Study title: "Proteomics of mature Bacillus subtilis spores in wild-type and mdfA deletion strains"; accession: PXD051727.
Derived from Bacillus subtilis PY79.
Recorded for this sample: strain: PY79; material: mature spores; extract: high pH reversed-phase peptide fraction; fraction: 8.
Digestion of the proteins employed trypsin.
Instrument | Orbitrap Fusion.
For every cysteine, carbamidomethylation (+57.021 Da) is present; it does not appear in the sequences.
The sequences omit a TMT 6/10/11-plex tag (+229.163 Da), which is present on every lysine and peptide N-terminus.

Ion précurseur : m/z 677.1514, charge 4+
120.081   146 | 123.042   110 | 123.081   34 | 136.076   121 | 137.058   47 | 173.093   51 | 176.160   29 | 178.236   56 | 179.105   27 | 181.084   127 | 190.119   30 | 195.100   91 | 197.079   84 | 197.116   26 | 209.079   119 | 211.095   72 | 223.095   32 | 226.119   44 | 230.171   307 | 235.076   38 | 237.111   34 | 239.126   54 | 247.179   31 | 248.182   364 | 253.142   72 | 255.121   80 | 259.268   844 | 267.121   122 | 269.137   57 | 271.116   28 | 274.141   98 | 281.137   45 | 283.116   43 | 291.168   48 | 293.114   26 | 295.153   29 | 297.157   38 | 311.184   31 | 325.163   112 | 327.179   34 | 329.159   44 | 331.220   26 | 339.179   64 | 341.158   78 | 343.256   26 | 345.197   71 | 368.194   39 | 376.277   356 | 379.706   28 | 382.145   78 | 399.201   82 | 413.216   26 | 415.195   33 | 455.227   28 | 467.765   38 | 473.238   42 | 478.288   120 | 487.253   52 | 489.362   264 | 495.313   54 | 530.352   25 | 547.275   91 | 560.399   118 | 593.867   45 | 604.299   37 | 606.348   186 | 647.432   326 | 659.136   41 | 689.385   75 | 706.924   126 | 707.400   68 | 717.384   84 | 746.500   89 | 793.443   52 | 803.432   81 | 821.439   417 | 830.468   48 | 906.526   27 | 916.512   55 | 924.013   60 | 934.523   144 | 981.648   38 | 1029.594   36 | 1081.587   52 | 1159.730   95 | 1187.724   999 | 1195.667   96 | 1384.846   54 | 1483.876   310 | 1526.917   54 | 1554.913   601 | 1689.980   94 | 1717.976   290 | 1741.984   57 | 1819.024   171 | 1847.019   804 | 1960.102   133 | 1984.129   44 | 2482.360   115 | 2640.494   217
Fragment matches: {"imm(Y)": 136.076, "int(PQ)": 226.119, "whole tag": 230.171, "int(YE)": 293.114, "int(PQA)": 297.157, "b1+": 345.197, "int(PQAA)": 368.194, "y1+": 376.277, "y2+": 489.362, "b3+": 547.275, "y3+": 560.399, "b4+": 604.299, "y4+": 647.432, "a5+": 689.385, "b9++": 706.924, "b5+": 717.384, "y5+": 746.500, "b6+": 830.468, "b13++": 924.013, "a7+": 1159.730, "b7+": 1187.724, "b10+": 1483.876, "a11+": 1526.917, "b11+": 1554.913, "a12+": 1689.980, "b12+": 1717.976, "a13+": 1819.024, "b13+": 1847.019, "b14+": 1960.102}
ID: DMAGLLKPQAAYELVSALK
Match confidence: 99%
Alternatives: none found